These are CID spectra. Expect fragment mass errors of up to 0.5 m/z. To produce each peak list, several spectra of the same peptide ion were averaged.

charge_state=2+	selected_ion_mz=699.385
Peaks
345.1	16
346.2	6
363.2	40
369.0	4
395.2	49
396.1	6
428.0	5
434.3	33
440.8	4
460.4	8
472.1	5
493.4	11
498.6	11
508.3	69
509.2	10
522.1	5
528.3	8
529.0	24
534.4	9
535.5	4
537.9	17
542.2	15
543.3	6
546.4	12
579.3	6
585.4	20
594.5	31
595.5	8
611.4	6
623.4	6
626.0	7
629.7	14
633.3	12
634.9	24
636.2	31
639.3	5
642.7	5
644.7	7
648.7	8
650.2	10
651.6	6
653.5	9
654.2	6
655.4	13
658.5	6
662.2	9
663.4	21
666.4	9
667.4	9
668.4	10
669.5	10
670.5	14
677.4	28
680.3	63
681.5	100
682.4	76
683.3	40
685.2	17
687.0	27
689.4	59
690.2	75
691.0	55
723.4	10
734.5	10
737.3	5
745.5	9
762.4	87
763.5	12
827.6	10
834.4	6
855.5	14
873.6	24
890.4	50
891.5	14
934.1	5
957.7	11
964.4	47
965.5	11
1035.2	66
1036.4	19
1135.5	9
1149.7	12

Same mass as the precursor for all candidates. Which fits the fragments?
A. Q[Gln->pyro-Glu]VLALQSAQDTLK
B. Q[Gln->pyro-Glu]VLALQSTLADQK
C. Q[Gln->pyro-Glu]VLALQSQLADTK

Best fit: C
How many b and y ions match? 8 for A, 8 for B and 12 for C.

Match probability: 0.99
Identified fragments:
* 762.4 = y7
* 690.2 = prec-H2O++
* 508.3 = b5
* 890.4 = y8
* 395.2 = b4
* 964.4 = b9
* 363.2 = y3
* 434.3 = y4
* 636.2 = b6
* 594.5 = y11++
* 537.9 = y10++
* 891.5 = y8 13C
* 763.5 = y7 13C
* 965.5 = b9 13C
* 723.4 = b7
* 509.2 = b5 13C
* 396.1 = b4 13C
* 834.4 = b8-NH3